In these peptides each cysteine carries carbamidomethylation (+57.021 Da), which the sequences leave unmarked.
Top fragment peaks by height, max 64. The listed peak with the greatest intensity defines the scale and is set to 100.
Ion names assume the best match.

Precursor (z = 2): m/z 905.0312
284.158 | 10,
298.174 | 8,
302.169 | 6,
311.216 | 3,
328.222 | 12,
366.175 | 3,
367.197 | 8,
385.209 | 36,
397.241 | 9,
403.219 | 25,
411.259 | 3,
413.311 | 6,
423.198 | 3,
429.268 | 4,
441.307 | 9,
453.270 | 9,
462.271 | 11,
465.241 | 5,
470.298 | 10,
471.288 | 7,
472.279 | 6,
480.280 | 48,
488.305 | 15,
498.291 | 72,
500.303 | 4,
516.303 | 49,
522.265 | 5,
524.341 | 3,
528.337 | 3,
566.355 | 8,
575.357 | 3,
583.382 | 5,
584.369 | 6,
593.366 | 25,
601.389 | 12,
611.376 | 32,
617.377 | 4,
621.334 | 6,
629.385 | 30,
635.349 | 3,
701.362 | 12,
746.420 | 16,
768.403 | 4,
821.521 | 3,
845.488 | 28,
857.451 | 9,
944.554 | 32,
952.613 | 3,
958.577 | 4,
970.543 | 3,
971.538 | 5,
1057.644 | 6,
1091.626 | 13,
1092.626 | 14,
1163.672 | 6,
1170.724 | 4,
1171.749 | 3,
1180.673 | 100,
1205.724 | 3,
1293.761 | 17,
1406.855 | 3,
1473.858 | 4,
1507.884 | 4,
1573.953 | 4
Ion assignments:
  284.158 b3-H2O
  302.169 b3
  328.222 int. LTL
  366.175 int. VHE
  385.209 b4-H2O
  403.219 b4
  423.198 int. GVHE
  429.268 int. TLTL
  441.307 int. LTLI
  488.305 a5
  498.291 b5-H2O
  516.303 b5
  601.389 a6
  611.376 b6-H2O
  617.377 int. PLLGVH
  629.385 b6
  701.362 y6
  821.521 b8-H2O
  857.451 y8
  952.613 b9
  970.543 y9
  1180.673 y11
  1293.761 y12
  1406.855 y13
  1473.858 b14
  1507.884 y14
Interpretation: STLTLIPLLGVHEVVFA, probability 99%
Modified residues: none | Calculated monoisotopic mass: 1808.0448 Da | Mass error: +1.7 ppm | Matched intensity: 58% | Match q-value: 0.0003 | Source protein: Glucagon receptor (GCGR, P47871) | Location: 350-366 | Taxon: Homo sapiens

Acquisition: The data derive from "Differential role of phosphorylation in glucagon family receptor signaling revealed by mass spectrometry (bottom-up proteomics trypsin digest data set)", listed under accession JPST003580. The biological material was derived from Homo sapiens. Sample details: strain: FreeStyle 293-F; material: cells; treatment: vehicle (DMSO); time: 10 min. The sample was digested using trypsin.